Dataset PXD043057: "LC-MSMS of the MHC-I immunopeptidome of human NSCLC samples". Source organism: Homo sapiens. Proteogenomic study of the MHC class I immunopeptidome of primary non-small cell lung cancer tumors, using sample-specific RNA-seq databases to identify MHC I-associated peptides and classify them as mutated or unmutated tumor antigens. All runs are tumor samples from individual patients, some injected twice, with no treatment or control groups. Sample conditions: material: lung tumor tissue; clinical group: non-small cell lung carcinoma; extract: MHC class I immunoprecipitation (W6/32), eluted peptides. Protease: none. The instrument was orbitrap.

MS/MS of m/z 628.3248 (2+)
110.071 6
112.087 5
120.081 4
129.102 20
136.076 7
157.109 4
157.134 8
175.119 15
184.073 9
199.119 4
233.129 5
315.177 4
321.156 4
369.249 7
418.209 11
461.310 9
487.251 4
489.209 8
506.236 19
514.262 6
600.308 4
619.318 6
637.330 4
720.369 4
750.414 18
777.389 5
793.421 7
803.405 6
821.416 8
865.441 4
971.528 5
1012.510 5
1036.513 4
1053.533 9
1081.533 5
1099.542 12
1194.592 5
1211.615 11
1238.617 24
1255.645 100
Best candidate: RSFDLTTPYR - 0.99
Mods: none
Chemical formula: C56H86N16O17
Theoretical neutral mass: 1254.6357 Da
Precursor mass error: -0.5 ppm
Intensity explained: 65%
Bonds covered: 8 of 9
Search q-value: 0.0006
Source protein: Arf-GAP with Rho-GAP domain, ANK repeat and PH domain-containing protein 1 (ARAP1, Q96P48)
Species: Homo sapiens
Order not fixed by the main ion series: P8-Y9
Fragment ions:
110.071 6 n/a
112.087 5 immonium R-NH3
120.081 4 immonium F
129.102 20 n/a
136.076 7 immonium Y
157.109 4 y1-H2O
157.134 8 n/a
175.119 15 y1
184.073 9 n/a
199.119 4 n/a
233.129 5 n/a
315.177 4 n/a
321.156 4 y2-NH3
369.249 7 n/a
418.209 11 y3-NH3
461.310 9 n/a
487.251 4 n/a
489.209 8 b4-NH3
506.236 19 b4
514.262 6 n/a
600.308 4 n/a
619.318 6 b5
637.330 4 y5
720.369 4 b6
750.414 18 y6
777.389 5 n/a
793.421 7 a7
803.405 6 b7-H2O
821.416 8 b7
865.441 4 y7
971.528 5 n/a
1012.510 5 y8
1036.513 4 n/a
1053.533 9 a9
1081.533 5 b9
1099.542 12 y9
1194.592 5 n/a
1211.615 11 n/a
1238.617 24 n/a
1255.645 100 precursor